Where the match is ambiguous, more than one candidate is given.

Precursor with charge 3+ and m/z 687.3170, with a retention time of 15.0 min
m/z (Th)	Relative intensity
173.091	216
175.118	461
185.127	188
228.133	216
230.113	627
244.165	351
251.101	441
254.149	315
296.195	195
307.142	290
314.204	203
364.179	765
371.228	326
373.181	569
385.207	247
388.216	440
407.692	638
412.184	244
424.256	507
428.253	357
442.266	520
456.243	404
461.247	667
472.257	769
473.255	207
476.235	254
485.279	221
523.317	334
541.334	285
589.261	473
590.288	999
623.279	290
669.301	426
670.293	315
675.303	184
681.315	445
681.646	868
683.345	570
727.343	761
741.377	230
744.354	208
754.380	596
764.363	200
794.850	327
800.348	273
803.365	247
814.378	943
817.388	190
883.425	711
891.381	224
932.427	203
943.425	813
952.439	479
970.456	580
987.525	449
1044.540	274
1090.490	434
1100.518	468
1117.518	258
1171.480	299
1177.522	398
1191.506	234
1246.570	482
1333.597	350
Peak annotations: y1 +R 175.118 | y5 461.247 | y6 +E 590.288 | y7 +H 727.343 | y7^2+ 364.179 | y8 +S 814.378 | y8^2+ 407.692 | y9 +E 943.425 | y10 +F 1090.490 | y11 +S 1177.522 | y11^2+ 589.261 | y16^2+ 794.850 | b3 +RTD 373.181 | b4 +V 472.257 | b7 +PGG 683.345 | b8 +A 754.380 | b9 +E 883.425 | b10 +S 970.456 | b11 +F 1117.518 | b12 +E 1246.570 | b13 +S 1333.597 | b15^2+ +HE 800.348 | p-H2O^3+ 681.315 | p-NH3^3+ 681.646 | internal-VPG 254.149 | internal-PGGAE 412.184
Assignment: RTDVPGGAESFESHETGGAR (almost certain, 99%)
Modified residues: none; Elemental formula: C84H130N28O33; Explained intensity: 56%; Backbone bonds with an ion: 12 of 19; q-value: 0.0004; Neutral mass: 2058.929 Da; Residues the ladder does not order: R1-D3, P5-G7, T16-A19

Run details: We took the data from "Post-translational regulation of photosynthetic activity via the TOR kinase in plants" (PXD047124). Origin (species): Nicotiana benthamiana. The study asks how TOR kinase regulates the chloroplast ppGpp synthase RSH3. Proteomic runs in Nicotiana benthamiana leaves test proximity labelling of proteins by TurboID-LST8 against a TurboID-YFP control (with or without co-expressed RSH3-GFP, 30 min or 2 h biotin). They also map phosphosites on immunoprecipitated RSH3 N-terminal region-GFP after TOR inhibition with AZD-8055 or a mock control. Experimental condition: material: leaf; treatment: AZD-8055 (TOR inhibitor); dose: 10 µM. Protease: trypsin. The peptide ions were fragmented by HCD; the mass spectrometer was Q Exactive.